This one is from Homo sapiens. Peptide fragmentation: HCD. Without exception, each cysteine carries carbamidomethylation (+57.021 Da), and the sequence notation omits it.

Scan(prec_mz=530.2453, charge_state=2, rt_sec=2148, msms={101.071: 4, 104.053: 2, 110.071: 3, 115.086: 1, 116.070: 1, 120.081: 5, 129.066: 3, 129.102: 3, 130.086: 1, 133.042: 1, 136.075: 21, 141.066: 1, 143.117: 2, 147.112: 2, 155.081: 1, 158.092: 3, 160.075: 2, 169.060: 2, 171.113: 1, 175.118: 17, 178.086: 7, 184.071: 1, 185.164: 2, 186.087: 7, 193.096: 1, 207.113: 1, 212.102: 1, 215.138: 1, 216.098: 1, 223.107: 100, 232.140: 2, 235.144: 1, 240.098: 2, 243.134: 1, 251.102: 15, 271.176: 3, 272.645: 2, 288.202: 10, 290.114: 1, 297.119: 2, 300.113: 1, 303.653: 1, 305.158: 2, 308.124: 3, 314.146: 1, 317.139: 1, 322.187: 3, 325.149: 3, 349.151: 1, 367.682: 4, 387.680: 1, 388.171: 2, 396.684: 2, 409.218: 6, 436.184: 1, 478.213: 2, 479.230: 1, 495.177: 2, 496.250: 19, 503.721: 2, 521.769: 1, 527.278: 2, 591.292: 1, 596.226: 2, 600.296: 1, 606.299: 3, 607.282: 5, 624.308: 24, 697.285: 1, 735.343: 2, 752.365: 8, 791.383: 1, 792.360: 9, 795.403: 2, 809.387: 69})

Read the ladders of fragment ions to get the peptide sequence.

Precursor at m/z 530.2453 and 2+, hence neutral mass 1058.476 Da.

y series, C-terminal end first, starting from the mass of water plus a proton (19.018):
y1 175.118: +156.100 = R
y2 322.187: +147.069 = F
y3 409.218: +87.031 = S
y4 496.250: +87.032 = S
y5 624.308: +128.058 = Q
y6 752.365: +128.057 = Q
y7 809.387: +57.022 = G
Delta mass, final y ion to intact peptide (MH+): 250.10 = possibly S + Y (order not shown)

b series, N-terminal residue first, counted from a proton (1.007):
b2 251.102: +250.095 = possibly S + Y (order not shown)
b3 308.124: +57.022 = G
b4 436.184: +128.060 = Q

Putting the steps together: (250.095 Da)GQQSSFR. This is not a full sequence.

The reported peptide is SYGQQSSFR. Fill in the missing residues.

Gap 250.095 -> SY (250.095)
The peptide's calculated mass is 1058.478 Da.

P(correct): 0.99
Marked peaks: 175.12 -> y_1 | 322.19 -> y_2 | 409.22 -> y_3 | 496.25 -> y_4 | 624.31 -> y_5 | 752.37 -> y_6 | 809.39 -> y_7 | 251.10 -> b_2 | 308.12 -> b_3 | 436.18 -> b_4 | 158.09 -> y_1-NH3 | 305.16 -> y_2-NH3 | 606.30 -> y_5-H2O | 607.28 -> y_5-NH3 | 303.65 -> y_5-H2O^2 | 735.34 -> y_6-NH3 | 367.68 -> y_6-H2O^2 | 791.38 -> y_7-H2O | 792.36 -> y_7-NH3 | 396.68 -> y_7-NH3^2 | 478.21 -> y_8-NH3^2 | 290.11 -> b_3-H2O | 223.11 -> a_2 | 186.09 -> int GQ | 216.10 -> int QS | 314.15 -> int GQQ | 349.15 -> int YGQ | 101.07 -> Imm-Q | 120.08 -> Imm-F | 136.08 -> Imm-Y